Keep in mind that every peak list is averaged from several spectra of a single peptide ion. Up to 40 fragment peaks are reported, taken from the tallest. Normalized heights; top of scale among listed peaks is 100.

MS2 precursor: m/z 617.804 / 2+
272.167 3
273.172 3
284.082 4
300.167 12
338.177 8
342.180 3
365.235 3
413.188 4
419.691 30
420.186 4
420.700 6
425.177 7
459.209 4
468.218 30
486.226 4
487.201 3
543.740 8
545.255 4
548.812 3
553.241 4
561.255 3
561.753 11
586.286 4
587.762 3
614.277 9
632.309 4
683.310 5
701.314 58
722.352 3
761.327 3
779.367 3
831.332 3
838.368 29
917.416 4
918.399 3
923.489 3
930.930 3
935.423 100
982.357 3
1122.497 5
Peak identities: y2 +YR = 338.177 | y4 +FE = 614.277 | y5 +S = 701.314 | y6 +H = 838.368 | y6++ = 419.691 | y7 +P = 935.423 | y7++ = 468.218 | y8++ +W = 561.255 | b2 +IW = 300.167 | y5-H2O = 683.310 | y7-H2O = 917.416 | y7-NH3 = 918.399 | y7-H2O++ = 459.209 | a2 = 272.167 | y6++ isotope = 420.186
ID: IWPHSFEYR
How sure: 0.99
Other contenders: none close
Chemical formula: C60H79N15O14; Explained intensity: 75%; Residues whose order the peaks leave open: F6-E7, Y8-R9

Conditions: Biological source: Zea mays. The data were collected using CID fragmentation.